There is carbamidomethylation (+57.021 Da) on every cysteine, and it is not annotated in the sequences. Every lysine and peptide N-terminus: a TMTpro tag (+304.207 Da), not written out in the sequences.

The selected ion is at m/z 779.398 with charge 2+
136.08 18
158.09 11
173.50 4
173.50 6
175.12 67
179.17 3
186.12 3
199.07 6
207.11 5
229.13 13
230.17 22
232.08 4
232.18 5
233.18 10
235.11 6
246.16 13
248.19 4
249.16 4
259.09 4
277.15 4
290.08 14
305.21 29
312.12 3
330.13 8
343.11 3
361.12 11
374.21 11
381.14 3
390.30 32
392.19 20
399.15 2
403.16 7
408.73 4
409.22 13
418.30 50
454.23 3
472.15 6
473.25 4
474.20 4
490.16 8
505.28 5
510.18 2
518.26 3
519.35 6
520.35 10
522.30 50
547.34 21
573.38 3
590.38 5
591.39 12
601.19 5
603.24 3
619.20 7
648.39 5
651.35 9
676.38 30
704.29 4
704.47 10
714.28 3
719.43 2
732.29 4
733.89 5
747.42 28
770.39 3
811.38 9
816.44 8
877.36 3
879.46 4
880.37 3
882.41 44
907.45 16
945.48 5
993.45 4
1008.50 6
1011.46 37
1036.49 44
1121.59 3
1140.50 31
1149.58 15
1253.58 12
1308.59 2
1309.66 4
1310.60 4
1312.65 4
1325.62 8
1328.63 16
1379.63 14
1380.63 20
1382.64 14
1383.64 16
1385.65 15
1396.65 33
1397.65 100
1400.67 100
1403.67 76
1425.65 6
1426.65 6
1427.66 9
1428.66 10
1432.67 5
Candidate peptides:
#1 IEEACEIYAR: 0.99
Mods: only the fixed ones
Formula: C61[13C]7H109N15[15N]2O22S
Calculated monoisotopic mass: 1556.7829 Da
Explained intensity: 53%
Source protein: Alpha-soluble NSF attachment protein (Napa, P54921)
Residues: 38-47
Precursor neutral mass: 1556.781 Da
Fragment matches:
ion	m/z
imm(Y)	136.08
y1-NH3	158.09
y1	175.12
internal YA-CO	207.11
y2-NH3	229.13
internal AC	232.08
internal YA	235.11
y2	246.16
internal IY-CO	249.16
internal EE	259.09
internal IY	277.15
internal CE	290.08
whole tag	305.21
internal EEA-H2O	312.12
internal EEA	330.13
internal EAC-H2O	343.11
internal EAC	361.12
a1	390.30
y3-NH3	392.19
internal CEI	403.16
y3	409.22
b1	418.30
internal ACEI	474.20
internal EEAC	490.16
y4-NH3	505.28
a2	519.35
y4	522.30
b2	547.34
a3	648.39
y5	651.35
b3	676.38
a4	719.43
b4	747.42
precursor-H2O++	770.39
y6	811.38
a5	879.46
y7	882.41
b5	907.45
y8-H2O	993.45
a6	1008.50
y8	1011.46
b6	1036.49
a7	1121.59
y9	1140.50
b7	1149.58
b8	1312.65

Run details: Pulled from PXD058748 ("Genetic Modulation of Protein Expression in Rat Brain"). The sample was taken from Rattus norvegicus. Sample details: material: whole brain. Peptides were generated by digestion with trypsin. Acquisition: HCD on Orbitrap Fusion.